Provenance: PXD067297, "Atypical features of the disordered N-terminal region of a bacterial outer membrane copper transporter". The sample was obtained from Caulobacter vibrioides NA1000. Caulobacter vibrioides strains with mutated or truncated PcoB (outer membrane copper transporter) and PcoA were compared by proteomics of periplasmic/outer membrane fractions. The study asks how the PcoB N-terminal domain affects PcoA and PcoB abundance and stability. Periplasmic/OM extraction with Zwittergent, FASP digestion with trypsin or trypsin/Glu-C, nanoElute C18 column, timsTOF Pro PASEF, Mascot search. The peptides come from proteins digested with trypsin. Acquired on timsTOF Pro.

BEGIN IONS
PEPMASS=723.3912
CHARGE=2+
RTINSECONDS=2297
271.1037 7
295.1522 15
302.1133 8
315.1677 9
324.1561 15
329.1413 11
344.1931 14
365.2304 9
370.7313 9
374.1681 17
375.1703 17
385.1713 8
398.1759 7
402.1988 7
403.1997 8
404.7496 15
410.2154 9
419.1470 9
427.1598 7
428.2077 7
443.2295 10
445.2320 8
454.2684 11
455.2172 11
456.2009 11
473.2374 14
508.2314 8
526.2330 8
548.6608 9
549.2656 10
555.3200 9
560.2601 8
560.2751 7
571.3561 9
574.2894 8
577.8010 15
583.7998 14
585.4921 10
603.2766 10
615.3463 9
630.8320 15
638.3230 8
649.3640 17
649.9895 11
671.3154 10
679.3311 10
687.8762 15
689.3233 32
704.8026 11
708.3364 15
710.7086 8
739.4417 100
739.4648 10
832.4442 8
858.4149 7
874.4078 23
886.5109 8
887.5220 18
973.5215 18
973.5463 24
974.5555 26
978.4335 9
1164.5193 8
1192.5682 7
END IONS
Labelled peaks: y7 at 739.4417, b7-18 at 689.3233, y9 13C at 974.5555, y9 at 973.5463, b4 at 374.1681, y13^2+ at 687.8762, b5 at 473.2374, b5-18 at 455.2172, b5-17 at 456.2009, int(SQV) at 315.1677, y5 at 571.3561, b6 at 560.2601, y8 at 886.5109, int(SFPA) at 403.1997, int(SSQV) at 402.1988, b9-17 at 858.4149
Peptide candidates: {"ASSQVSFPAPVLSR": "strong"}
Mods: none | Chemical formula: C64H104N18O20 | Bond coverage: 6 of 13 | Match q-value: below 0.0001 | Precursor neutral mass: 1444.768 Da | Residues the ladder does not order: S2-Q4, P8-A9, P10-R14